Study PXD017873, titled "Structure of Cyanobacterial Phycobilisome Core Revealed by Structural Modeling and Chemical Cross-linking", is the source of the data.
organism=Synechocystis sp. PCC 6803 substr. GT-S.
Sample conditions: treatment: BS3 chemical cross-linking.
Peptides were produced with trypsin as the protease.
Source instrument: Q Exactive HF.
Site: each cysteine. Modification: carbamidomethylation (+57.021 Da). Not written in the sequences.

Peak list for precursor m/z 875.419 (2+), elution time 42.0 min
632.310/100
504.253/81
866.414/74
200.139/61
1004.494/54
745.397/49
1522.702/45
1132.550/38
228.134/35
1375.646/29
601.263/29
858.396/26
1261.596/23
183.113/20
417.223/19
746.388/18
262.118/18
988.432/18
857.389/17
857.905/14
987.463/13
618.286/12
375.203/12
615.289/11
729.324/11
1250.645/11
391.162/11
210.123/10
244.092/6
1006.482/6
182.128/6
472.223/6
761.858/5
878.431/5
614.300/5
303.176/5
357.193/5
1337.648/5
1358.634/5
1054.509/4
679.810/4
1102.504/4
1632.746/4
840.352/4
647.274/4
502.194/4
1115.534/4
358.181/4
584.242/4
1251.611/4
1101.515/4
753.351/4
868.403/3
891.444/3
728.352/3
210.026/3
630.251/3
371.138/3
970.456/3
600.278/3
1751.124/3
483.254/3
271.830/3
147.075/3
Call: QVFNEQQMIQSNRQ (secure, 99%)
Molecular formula: C72H116N24O25S | Bond coverage: 11 of 13 | Protein's organism: Synechocystis sp. | Neutral mass: 1748.823 Da | Termini: one end was not made by the enzyme | Stretches of unproven order: Q1-V2, Q7-M8
Assignments:
* 147.075 = y1
* 303.176 = y2
* 417.223 = y3
* 504.253 = y4
* 632.310 = y5
* 745.397 = y6
* 1004.494 = y8
* 1132.550 = y9
* 1261.596 = y10
* 1375.646 = y11
* 1522.702 = y12
* 761.858 = y12^2+
* 228.134 = b2
* 375.203 = b3
* 618.286 = b5
* 614.300 = y5-H2O
* 615.289 = y5-NH3
* 987.463 = y8-NH3
* 1115.534 = y9-NH3
* 679.810 = y11-NH3^2+
* 753.351 = y12-NH3^2+
* 210.123 = b2-H2O
* 357.193 = b3-H2O
* 358.181 = b3-NH3
* 472.223 = b4-NH3
* 600.278 = b5-H2O
* 601.263 = b5-NH3
* 729.324 = b6-NH3
* 857.389 = b7-NH3
* 988.432 = b8-NH3
* 1101.515 = b9-NH3
* 200.139 = a2
* 866.414 = precursor-H2O^2+
* 244.092 = int NE
* 262.118 = int FN
* 391.162 = int FNE